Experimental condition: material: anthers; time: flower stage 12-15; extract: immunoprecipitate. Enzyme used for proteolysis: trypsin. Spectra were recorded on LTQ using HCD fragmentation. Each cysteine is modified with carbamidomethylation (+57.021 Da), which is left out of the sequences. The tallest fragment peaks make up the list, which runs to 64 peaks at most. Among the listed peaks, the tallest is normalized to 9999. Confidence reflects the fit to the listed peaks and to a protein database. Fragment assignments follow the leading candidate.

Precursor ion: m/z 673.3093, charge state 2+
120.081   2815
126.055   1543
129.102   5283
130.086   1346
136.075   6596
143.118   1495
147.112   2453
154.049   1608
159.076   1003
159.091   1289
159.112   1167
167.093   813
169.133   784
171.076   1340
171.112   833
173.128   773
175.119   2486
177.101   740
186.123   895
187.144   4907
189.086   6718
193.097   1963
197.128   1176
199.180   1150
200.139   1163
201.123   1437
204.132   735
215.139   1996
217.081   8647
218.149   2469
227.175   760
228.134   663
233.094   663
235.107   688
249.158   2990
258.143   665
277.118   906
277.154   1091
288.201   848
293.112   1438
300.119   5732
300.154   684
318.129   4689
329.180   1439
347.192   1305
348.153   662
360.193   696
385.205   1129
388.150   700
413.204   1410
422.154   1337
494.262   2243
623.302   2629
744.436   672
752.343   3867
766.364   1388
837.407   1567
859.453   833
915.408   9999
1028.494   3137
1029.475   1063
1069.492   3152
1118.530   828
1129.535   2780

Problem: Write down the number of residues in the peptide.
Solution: Residue count: 11.

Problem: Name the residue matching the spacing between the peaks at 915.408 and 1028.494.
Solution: The separation is 113.086, consistent with leucine or isoleucine (L/I) at residue mass 113.084.

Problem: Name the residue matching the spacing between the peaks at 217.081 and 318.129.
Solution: For a gap of 101.048, the match is threonine (T), with residue mass 101.048.

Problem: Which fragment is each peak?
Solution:
120.081  immonium F
129.102  y1-H2O
130.086  y1-NH3
136.075  immonium Y
147.112  y1
187.144  internal TL-CO
189.086  a2
197.128  internal TL-H2O
200.139  y2-H2O
201.123  y2-NH3
215.139  internal TL
217.081  b2
218.149  y2
249.158  internal LY-CO
277.118  internal EF
277.154  internal LY
293.112  internal YE
300.119  b3-H2O
318.129  b3
329.180  y3-H2O
347.192  y3
348.153  internal FEA
413.204  b4-H2O
422.154  internal YEE
494.262  y4
623.302  y5
752.343  y6
915.408  y7
1028.494  y8
1129.535  y9

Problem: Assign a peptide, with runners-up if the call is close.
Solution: SETLYEEFEAK
Probability: 0.99
Alternatives: none